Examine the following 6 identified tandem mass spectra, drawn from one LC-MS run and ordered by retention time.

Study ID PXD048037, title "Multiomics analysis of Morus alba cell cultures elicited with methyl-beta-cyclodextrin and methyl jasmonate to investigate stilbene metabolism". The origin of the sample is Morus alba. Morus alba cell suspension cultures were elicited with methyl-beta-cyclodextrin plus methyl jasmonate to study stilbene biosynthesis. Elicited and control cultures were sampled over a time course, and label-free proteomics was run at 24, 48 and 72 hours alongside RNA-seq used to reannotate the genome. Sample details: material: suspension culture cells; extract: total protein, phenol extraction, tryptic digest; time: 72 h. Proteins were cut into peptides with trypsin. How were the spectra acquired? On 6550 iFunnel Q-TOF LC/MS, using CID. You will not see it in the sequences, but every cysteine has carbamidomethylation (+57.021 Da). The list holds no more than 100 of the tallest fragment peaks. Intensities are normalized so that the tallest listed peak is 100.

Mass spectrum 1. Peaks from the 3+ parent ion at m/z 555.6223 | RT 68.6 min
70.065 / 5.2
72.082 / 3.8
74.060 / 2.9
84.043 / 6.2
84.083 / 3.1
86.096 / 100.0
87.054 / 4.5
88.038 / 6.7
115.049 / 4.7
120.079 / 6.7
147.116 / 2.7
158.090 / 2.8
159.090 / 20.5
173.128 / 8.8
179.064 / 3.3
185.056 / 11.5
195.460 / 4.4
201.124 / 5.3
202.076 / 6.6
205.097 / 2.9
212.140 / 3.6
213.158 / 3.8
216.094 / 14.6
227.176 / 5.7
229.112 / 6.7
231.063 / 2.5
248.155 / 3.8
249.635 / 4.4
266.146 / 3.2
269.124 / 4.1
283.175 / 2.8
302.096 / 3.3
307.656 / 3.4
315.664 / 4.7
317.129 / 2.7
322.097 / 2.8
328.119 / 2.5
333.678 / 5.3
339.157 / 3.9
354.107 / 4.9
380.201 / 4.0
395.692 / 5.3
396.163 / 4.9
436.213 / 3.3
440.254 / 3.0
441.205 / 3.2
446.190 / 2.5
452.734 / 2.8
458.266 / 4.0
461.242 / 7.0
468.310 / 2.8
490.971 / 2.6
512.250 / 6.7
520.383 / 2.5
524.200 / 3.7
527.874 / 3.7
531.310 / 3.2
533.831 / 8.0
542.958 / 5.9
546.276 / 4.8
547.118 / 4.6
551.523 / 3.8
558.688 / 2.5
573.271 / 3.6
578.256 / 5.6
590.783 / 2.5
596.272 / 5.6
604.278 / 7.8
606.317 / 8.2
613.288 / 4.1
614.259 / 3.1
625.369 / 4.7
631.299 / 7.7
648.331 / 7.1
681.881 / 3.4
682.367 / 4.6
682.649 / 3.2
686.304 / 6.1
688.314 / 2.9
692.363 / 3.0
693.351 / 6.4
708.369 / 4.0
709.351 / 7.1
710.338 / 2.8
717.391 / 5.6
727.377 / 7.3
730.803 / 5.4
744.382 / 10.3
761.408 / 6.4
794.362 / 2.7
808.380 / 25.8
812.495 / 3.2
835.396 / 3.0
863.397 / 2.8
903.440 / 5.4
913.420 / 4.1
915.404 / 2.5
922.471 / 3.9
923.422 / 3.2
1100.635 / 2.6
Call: TNNTLSIIDSGIGMTK (prob. 90%)
Mass error: -0.0 ppm; Precursor neutral mass: 1663.845 Da
Interpreted peaks: y1^2+ (74.06), immonium L/I (86.10), immonium N (87.05), immonium D (88.04), b2 (216.09), y2 (248.16), y5-H2O^2+ (266.15), y8-H2O^2+ (395.69), y4 (436.21), y9^2+ (461.24), y6 (606.32), b6-H2O (613.29), b6 (631.30), y7 (693.35), b7 (744.38), y8 (808.38), y9-H2O (903.44)

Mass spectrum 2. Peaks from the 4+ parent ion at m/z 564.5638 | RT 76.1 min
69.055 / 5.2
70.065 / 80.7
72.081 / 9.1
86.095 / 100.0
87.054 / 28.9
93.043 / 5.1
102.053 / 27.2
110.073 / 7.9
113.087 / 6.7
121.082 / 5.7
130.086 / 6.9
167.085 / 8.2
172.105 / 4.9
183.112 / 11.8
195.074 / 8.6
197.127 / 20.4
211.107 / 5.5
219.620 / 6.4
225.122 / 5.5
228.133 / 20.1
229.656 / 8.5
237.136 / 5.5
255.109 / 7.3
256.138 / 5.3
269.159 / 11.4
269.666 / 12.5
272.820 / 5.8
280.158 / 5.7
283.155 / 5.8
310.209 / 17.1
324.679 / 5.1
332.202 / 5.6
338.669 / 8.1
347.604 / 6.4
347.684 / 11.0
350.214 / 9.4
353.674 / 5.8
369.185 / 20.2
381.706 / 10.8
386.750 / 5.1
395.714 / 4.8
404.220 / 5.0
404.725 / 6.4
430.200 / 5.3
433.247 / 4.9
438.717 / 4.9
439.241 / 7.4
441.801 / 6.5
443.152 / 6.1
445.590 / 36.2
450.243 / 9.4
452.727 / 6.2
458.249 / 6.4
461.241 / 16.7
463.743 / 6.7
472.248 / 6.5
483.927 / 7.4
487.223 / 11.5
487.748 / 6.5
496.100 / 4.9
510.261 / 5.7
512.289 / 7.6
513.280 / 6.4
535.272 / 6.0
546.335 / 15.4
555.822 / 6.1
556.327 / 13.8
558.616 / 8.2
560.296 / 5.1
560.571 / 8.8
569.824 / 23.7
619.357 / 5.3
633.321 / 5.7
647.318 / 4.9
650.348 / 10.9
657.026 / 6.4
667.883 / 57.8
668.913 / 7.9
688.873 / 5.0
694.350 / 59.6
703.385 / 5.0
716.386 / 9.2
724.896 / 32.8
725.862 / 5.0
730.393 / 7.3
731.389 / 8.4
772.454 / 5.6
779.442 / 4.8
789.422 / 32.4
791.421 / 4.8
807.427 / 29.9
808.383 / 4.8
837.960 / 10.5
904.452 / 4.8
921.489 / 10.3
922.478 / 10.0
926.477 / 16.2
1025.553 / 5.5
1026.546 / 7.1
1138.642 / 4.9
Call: DRPPVEINPVIVHPLEFAGR (prob. 99%)
Mass error: +1.7 ppm; Precursor neutral mass: 2254.226 Da
Interpreted peaks: immonium P (70.07), immonium V (72.08), immonium L/I (86.10), immonium N (87.05), immonium H (110.07), internal PV (197.13), internal IN (228.13), internal VH (237.14), b2-NH3 (255.11), b5^2+ (283.16), internal PVI (310.21), b6-H2O^2+ (338.67), b6^2+ (347.68), b3 (369.19), b7-NH3^2+ (395.71), b7^2+ (404.22), y12^3+ (445.59), y4 (450.24), b8-NH3^2+ (452.73), b8^2+ (461.24), y8^2+ (463.74), y9^2+ (513.28), internal PVIVH (546.34), precursor-NH3^4+ (560.30), y10^2+ (569.82), y11^2+ (619.36), internal PPVEIN (650.35), y12^2+ (667.88), b6 (694.35), y13-NH3^2+ (716.39), y13^2+ (724.90), y14-H2O^2+ (772.45), a7 (779.44), y7 (789.42), b7 (807.43), b8-NH3 (904.45), b8 (921.49), y8 (926.48), y9 (1025.55), y10 (1138.64)

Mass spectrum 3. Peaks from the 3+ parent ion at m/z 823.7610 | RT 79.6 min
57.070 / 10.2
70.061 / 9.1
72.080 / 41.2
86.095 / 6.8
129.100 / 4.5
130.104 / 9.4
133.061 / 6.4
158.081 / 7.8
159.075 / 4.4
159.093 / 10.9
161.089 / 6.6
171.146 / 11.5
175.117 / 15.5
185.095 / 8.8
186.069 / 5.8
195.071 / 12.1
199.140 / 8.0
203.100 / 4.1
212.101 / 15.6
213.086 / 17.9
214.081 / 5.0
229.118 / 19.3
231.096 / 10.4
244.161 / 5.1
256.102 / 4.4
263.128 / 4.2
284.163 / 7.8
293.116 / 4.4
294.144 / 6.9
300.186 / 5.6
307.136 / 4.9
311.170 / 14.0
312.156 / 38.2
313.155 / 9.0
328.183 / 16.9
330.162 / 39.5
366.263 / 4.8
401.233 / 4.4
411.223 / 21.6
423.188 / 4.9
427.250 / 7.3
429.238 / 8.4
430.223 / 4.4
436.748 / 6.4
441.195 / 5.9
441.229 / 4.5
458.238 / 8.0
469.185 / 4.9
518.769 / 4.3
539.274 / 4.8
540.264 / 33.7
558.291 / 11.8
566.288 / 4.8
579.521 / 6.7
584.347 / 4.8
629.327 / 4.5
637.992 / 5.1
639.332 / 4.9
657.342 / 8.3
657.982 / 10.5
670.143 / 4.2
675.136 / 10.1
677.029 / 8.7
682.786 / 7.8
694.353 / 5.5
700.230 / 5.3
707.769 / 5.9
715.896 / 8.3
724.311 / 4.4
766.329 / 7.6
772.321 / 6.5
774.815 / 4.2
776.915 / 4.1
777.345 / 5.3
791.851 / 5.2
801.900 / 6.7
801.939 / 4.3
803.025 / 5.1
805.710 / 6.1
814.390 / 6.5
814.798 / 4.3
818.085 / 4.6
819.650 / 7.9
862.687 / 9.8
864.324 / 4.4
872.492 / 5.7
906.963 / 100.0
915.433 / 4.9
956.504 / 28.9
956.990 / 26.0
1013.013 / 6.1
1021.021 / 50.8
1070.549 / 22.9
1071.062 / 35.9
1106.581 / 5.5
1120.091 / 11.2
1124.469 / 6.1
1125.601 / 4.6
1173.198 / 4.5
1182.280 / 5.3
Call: ETVVEVPNVSWEDIGGLENVKR (prob. 90%)
Mass error: +2.6 ppm; Precursor neutral mass: 2468.261 Da
Interpreted peaks: immonium V (72.08), immonium L/I (86.10), immonium W (159.09), y1 (175.12), a2 (203.10), internal PN (212.10), b2-H2O (213.09), internal VE (229.12), b2 (231.10), internal VPN (311.17), b3-H2O (312.16), internal VVE (328.18), b3 (330.16), b4-H2O (411.22), internal VVEV (427.25), b4 (429.24), y8^2+ (436.75), b5-H2O (540.26), b6-H2O (639.33), b6 (657.34), precursor-NH3^3+ (818.09), y8 (872.49), y16^2+ (906.96), y17^2+ (956.50), y18^2+ (1021.02), y19^2+ (1070.55), y20^2+ (1120.09)

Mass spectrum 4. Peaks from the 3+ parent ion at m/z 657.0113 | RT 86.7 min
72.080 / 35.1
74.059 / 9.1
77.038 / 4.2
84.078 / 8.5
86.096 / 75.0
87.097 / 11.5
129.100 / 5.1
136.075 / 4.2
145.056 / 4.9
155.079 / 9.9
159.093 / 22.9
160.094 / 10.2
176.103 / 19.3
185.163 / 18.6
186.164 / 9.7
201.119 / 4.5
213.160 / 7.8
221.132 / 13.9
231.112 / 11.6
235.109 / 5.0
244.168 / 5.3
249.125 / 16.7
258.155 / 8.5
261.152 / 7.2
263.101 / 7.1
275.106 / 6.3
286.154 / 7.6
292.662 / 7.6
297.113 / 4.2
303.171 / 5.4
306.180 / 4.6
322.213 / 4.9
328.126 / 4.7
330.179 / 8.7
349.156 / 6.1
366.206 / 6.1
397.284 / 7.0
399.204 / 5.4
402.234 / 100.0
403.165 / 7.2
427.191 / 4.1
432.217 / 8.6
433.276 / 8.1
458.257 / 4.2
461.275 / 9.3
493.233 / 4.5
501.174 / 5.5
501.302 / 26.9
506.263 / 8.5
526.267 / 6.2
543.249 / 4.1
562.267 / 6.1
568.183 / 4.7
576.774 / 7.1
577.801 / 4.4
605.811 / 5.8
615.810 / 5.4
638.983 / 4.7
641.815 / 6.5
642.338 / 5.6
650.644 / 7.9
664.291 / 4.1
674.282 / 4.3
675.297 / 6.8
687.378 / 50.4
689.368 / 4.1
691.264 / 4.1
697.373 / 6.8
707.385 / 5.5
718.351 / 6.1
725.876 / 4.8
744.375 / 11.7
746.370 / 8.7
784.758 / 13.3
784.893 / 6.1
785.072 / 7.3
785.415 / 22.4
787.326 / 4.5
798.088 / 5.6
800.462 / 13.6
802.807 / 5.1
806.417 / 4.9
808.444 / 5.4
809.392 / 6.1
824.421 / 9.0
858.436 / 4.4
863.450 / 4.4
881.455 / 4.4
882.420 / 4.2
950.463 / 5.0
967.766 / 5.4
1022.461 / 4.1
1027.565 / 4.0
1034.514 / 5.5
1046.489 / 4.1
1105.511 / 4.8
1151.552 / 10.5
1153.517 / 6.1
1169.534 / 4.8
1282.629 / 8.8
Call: FTVIFDTGSSNLWVPSAK (prob. 90%)
Mass error: +6.5 ppm; Precursor neutral mass: 1968.012 Da
Interpreted peaks: immonium V (72.08), immonium T (74.06), immonium L/I (86.10), immonium W (159.09), internal VI-CO (185.16), internal VI (213.16), a2 (221.13), b2-H2O (231.11), internal FD-CO (235.11), b2 (249.13), internal FD (263.10), internal WV (286.15), b3-H2O (330.18), y4 (402.23), b4 (461.28), y5 (501.30), y6 (687.38), y14-NH3^2+ (746.37), y7 (800.46), b7-H2O (806.42), b7 (824.42), b8 (881.46), b9-H2O (950.46), b11-H2O (1151.55), b11 (1169.53), b12 (1282.63)

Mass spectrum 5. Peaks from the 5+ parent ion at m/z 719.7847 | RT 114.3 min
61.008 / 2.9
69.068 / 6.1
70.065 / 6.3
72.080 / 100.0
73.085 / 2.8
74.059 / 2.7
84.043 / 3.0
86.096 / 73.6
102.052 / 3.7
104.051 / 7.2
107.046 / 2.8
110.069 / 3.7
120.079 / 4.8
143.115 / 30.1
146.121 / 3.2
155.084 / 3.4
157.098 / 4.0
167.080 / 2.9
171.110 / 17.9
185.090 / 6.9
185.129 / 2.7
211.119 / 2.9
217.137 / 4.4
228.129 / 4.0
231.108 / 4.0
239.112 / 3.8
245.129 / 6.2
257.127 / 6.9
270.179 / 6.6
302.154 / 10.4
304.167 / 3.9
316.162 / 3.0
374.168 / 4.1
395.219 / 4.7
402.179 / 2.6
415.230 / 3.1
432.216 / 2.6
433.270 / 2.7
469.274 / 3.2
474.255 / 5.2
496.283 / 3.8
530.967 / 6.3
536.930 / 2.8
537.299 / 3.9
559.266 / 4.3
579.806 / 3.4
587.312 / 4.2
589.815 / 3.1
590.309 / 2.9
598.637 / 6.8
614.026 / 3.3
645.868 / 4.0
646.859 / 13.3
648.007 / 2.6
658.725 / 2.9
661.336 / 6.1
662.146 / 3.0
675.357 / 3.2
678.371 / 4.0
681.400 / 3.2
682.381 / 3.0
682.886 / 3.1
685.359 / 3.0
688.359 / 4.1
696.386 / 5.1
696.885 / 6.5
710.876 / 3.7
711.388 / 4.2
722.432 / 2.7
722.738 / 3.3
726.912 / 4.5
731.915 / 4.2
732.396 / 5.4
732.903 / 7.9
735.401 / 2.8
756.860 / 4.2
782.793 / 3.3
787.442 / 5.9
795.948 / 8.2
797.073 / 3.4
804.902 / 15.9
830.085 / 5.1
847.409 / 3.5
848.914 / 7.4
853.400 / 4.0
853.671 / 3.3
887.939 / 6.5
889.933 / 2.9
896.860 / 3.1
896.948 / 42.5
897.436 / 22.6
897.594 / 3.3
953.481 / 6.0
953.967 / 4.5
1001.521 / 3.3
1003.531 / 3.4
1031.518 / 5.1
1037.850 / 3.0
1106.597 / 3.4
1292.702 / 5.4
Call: AVMLADIAHISGLVAAGVIPSPFEYADVVTTTTHK (prob. 99%)
Mass error: +1.9 ppm; Precursor neutral mass: 3593.887 Da
Interpreted peaks: immonium P (70.07), immonium V (72.08), immonium V iso1 (73.09), y1^2+ (74.06), immonium E-H2O (84.04), immonium L/I (86.10), immonium M (104.05), immonium H (110.07), immonium F (120.08), a2 (143.12), internal GV (157.10), internal PS-H2O (167.08), b2 (171.11), internal PS (185.09), internal LA (185.13), internal TH-CO (211.12), internal ML-CO (217.14), internal TH (239.11), internal ML (245.13), internal GLV (270.18), b3 (302.15), internal PFE (374.17), b4 (415.23), y14^3+ (536.93), y5 (587.31), b12^2+ (590.31), b13^2+ (646.86), y6 (688.36), b14^2+ (696.39), b14^2+ iso1 (696.89), b15^2+ (731.92), y7 (787.44), b17^2+ (795.95), y14^2+ (804.90), y16-H2O^2+ (887.94), y16^2+ (896.95), y17^2+ (953.48), y9 (1001.52), y19^2+ (1031.52), b13 (1292.70)

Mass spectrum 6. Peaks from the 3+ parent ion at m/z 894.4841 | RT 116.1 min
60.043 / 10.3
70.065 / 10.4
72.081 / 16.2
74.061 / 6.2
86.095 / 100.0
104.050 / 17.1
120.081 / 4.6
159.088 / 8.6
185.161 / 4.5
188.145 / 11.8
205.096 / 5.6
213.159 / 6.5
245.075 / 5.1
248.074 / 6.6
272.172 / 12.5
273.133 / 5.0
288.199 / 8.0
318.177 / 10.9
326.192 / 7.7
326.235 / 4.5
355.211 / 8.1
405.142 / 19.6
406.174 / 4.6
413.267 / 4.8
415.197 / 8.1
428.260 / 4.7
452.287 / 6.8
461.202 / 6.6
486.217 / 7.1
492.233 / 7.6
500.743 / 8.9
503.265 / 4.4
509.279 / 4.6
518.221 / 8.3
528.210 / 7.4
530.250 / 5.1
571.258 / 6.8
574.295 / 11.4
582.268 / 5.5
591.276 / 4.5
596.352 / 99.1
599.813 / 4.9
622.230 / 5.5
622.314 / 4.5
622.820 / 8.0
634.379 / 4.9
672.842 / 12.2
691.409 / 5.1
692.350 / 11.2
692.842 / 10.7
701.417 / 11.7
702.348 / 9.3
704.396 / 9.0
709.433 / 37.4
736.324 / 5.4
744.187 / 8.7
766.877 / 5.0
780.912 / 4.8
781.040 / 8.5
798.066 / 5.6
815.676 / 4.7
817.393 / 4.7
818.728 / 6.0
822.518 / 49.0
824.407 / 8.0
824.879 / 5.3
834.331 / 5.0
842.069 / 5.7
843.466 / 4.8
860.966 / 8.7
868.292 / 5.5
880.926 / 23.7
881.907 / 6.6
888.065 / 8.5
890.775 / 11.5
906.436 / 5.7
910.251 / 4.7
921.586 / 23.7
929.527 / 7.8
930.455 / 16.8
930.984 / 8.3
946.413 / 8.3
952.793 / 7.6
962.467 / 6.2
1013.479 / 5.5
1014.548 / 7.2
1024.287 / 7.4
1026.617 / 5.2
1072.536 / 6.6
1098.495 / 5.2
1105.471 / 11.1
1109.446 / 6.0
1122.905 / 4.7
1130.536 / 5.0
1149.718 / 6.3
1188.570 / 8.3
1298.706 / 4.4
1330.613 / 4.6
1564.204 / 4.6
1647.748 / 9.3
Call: GFLGQAQLEDALTGMDLVIIPAGVPR (prob. 99%)
Mass error: +1.7 ppm; Precursor neutral mass: 2680.430 Da
Interpreted peaks: immonium P (70.07), immonium V (72.08), immonium T (74.06), immonium L/I (86.10), immonium F (120.08), b2 (205.10), internal LV (213.16), internal ED (245.08), y2 (272.17), b3 (318.18), internal TGMD (405.14), y4 (428.26), internal QLED (486.22), b5 (503.27), b6 (574.30), y6 (596.35), b7 (702.35), y7 (709.43), y8 (822.52), y17-NH3^2+ (860.97), y9 (921.59), b11 (1130.54), y11 (1149.72), b16 (1647.75)